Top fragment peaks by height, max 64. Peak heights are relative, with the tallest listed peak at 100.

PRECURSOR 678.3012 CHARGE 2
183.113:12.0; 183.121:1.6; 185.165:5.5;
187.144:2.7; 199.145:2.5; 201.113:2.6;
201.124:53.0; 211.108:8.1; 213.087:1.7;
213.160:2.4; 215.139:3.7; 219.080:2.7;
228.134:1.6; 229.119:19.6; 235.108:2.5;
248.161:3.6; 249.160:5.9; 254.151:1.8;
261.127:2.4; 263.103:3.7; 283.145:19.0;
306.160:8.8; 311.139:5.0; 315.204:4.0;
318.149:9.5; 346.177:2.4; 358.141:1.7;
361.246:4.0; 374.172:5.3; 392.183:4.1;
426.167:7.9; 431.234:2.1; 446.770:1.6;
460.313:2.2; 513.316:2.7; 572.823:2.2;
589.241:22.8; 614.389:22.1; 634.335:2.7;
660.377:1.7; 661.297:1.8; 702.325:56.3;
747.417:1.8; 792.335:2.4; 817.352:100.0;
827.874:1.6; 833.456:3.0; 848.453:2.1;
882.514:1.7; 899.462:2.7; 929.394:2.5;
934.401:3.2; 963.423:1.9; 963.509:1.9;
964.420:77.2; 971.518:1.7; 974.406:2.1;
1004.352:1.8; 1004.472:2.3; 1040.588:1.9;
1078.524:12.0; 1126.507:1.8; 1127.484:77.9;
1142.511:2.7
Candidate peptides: {"EVYFDLN[-17.0265]GEMR": "favoured"}
Neutral mass: 1354.588 Da
Interpreted peaks:
183.113:12.0 "?"; 183.121:1.6 "?"; 185.165:5.5 "?";
187.144:2.7 "?"; 199.145:2.5 "?"; 201.113:2.6 "?";
201.124:53.0 "a2"; 211.108:8.1 "b2-H2O"; 213.087:1.7 "?";
213.160:2.4 "?"; 215.139:3.7 "?"; 219.080:2.7 "?";
228.134:1.6 "?"; 229.119:19.6 "b2"; 235.108:2.5 "int FD-CO";
248.161:3.6 "?"; 249.160:5.9 "?"; 254.151:1.8 "?";
261.127:2.4 "?"; 263.103:3.7 "int FD"; 283.145:19.0 "int YF-CO";
306.160:8.8 "y2"; 311.139:5.0 "int YF"; 315.204:4.0 "?";
318.149:9.5 "?"; 346.177:2.4 "?"; 358.141:1.7 "?";
361.246:4.0 "?"; 374.172:5.3 "b3-H2O"; 392.183:4.1 "b3";
426.167:7.9 "int YFD"; 431.234:2.1 "?"; 446.770:1.6 "?";
460.313:2.2 "?"; 513.316:2.7 "?"; 572.823:2.2 "?";
589.241:22.8 "y5"; 614.389:22.1 "?"; 634.335:2.7 "?";
660.377:1.7 "?"; 661.297:1.8 "?"; 702.325:56.3 "y6";
747.417:1.8 "?"; 792.335:2.4 "?"; 817.352:100.0 "y7";
827.874:1.6 "?"; 833.456:3.0 "?"; 848.453:2.1 "?";
882.514:1.7 "?"; 899.462:2.7 "?"; 929.394:2.5 "?";
934.401:3.2 "?"; 963.423:1.9 "?"; 963.509:1.9 "?";
964.420:77.2 "y8"; 971.518:1.7 "?"; 974.406:2.1 "?";
1004.352:1.8 "?"; 1004.472:2.3 "?"; 1040.588:1.9 "?";
1078.524:12.0 "?"; 1126.507:1.8 "?"; 1127.484:77.9 "y9";
1142.511:2.7 "?"

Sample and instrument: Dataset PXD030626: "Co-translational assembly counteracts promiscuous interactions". The sample derives from Saccharomyces cerevisiae. Sample conditions: material: affinity pull-down eluate. Proteins were proteolysed with trypsin. The mass spectrometer was Orbitrap Fusion Lumos. Note that fragments of known charge are reported as if singly charged.